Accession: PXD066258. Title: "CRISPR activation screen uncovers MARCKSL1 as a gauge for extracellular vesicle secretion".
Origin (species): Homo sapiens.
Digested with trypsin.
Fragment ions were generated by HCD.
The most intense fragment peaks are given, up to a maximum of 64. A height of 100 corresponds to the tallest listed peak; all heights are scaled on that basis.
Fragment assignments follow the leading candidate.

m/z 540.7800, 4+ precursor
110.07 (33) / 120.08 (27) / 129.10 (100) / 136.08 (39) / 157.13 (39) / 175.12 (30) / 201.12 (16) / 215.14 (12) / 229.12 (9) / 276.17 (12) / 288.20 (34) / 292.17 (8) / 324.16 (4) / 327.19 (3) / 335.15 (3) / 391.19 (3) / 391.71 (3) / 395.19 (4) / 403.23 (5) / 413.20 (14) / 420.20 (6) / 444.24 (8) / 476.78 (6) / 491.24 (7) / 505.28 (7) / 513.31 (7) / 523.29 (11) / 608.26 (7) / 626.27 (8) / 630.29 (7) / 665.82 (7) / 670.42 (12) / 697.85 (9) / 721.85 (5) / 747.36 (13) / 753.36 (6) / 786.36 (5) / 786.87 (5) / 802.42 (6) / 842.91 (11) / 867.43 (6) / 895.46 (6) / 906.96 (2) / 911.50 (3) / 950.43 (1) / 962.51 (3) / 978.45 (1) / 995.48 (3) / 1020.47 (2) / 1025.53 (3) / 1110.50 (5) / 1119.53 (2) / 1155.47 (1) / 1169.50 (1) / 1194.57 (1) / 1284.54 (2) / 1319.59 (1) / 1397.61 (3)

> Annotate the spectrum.
y1 +R 175.12
y2 +I 288.20
y3 +D 403.23
y5^2+ +HL 327.19
y6^2+ +E 391.71
y8 +KD 1025.53
y12^2+ 721.85
y14^2+ +LE 842.91
y15^2+ +K 906.96
a2 157.13
H immonium 110.07
Y immonium 136.08

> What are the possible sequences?
AIYKLEDSSQKDEHLDIR (very strong)

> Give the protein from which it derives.
Bridge-like lipid transfer protein family member 3A (BLTP3A, Q6BDS2), residues 565 to 582.

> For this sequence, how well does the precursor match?
That is an error of +2.3 ppm, since the calculated m/z is 540.7787.